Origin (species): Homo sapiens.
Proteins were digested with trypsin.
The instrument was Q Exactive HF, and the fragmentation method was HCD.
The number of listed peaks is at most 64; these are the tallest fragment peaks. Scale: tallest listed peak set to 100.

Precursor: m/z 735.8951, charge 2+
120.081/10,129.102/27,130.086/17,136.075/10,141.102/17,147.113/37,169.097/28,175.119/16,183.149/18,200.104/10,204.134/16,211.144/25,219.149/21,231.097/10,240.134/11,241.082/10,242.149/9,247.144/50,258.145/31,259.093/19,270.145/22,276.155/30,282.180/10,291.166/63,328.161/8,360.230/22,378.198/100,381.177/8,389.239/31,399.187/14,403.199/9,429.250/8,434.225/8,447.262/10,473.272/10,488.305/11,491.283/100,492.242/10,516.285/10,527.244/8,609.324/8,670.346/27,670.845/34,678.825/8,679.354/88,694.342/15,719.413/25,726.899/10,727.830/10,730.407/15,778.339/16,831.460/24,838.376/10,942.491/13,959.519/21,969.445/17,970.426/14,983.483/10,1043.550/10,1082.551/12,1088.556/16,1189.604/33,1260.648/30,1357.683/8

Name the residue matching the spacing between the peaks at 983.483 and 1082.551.
That is a gap of 99.068, so it matches valine (V) (residue mass 99.068).

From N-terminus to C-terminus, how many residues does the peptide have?
The peptide is 13 residues long.

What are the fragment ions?
- y1-H2O, 129.102
- y1-NH3, 130.086
- internal PA-CO, 141.102
- y1, 147.113
- internal PA, 169.097
- a2, 183.149
- b2, 211.144
- internal TE, 231.097
- y2-H2O, 258.145
- internal PAT, 270.145
- y2, 276.155
- b3, 282.180
- y3, 389.239
- internal PATE, 399.187
- y4, 488.305
- internal PATEQ, 527.244
- y12-H2O++, 670.346
- y12-NH3++, 670.845
- y12++, 679.354
- prec-H2O++, 726.899
- y6, 730.407
- y7, 831.460
- y8-NH3, 942.491
- y8, 959.519
- b9, 983.483
- b10, 1082.551
- y9, 1088.556
- y10, 1189.604
- y11, 1260.648
- y12, 1357.683

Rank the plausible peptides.
IPATEQTNQVIEK
Probability: 0.99